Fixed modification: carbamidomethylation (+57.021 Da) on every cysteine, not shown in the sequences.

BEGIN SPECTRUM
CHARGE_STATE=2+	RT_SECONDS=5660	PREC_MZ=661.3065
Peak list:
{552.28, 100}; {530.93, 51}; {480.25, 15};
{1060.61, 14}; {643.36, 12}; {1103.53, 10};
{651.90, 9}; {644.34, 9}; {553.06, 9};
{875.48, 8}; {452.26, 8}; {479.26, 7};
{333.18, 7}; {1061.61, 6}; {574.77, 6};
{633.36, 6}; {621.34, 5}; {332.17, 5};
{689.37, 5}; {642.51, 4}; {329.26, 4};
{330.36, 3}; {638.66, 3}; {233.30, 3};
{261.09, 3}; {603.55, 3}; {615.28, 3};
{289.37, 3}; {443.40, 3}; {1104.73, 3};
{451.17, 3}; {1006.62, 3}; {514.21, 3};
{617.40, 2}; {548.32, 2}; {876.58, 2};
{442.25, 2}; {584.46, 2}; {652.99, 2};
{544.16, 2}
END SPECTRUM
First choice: AFPMWDWVGGR - almost certain
Modifications: none; Calculated mass: 1320.6074 Da; Error: -6.7 ppm; Share of listed intensity explained: 40%; Cleavages seen: 4 of 10; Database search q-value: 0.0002; Protein match: Glucose-6-phosphate isomerase (pgi, Q1CX51); Position in protein: 228-238; Protein's organism: Myxococcus xanthus; Order not shown by the fragments: A1-F2, D6-R11
Annotation:
mz,ion
689.37,y6
875.48,y7
1006.62,y8
1103.53,y9
552.28,y9++
633.36,b5
615.28,b5-H2O
876.58,y7 M+1
1104.73,y9 M+1

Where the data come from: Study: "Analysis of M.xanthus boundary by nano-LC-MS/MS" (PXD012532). Sample origin: Myxococcus xanthus DK 1622. Sample details: strain: DK1622; material: colony cells from interaction zone; medium: CTT agar (1.5%); pairing: wild type with wild type (non-boundary); genotype: wild type. Digestion protease: trypsin. Instrument used: LTQ Orbitrap Velos. Fragmentation used: CID. Fragment tolerance: 0.5 m/z.